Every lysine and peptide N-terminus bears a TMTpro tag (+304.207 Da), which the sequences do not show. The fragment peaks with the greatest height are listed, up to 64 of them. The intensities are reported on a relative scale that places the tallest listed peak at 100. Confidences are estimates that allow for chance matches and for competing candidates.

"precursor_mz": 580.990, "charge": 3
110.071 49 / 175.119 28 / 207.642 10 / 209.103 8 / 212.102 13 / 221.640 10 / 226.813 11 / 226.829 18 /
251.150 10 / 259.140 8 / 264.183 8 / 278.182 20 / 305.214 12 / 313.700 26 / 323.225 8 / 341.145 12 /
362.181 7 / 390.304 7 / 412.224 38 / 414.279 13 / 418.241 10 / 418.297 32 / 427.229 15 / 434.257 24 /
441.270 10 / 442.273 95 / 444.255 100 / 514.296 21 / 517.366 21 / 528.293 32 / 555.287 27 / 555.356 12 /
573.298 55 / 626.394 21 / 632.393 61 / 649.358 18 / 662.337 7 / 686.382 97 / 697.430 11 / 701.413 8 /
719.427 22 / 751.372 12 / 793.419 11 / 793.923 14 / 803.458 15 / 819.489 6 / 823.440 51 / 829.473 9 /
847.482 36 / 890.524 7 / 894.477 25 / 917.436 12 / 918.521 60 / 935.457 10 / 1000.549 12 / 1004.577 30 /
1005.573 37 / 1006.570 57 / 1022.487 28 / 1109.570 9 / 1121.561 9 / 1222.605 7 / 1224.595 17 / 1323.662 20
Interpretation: IVDSQAHLEPATR (0.99)
Modifications: only the fixed ones
Elemental formula: C69[13C]7H126N20[15N]2O24
Backbone bonds with an ion: 10 of 12
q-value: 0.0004
Measured neutral mass: 1739.948 Da
Order taken from the database: P10-T12
Peak assignments: 110.071 = Imm-H, 175.119 = y1, 209.103 = internal AH, 251.150 = internal HL, 259.140 = y2-NH3, 305.214 = whole tag, 390.304 = a1, 412.224 = y7²⁺, 418.297 = b1, 427.229 = y4-NH3, 444.255 = y4, 517.366 = b2, 528.293 = b7²⁺, 555.287 = y10²⁺, 573.298 = y5, 632.393 = b3, 649.358 = b9²⁺, 662.337 = y12²⁺, 686.382 = y6, 701.413 = b4-H2O, 719.427 = b4, 819.489 = a5, 823.440 = y7, 829.473 = b5-H2O, 847.482 = b5, 890.524 = a6, 894.477 = y8, 918.521 = b6, 1109.570 = y10, 1224.595 = y11, 1323.662 = y12

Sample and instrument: Proteins were cut into peptides with trypsin. The mass spectrometer used for acquisition was Orbitrap Fusion Lumos.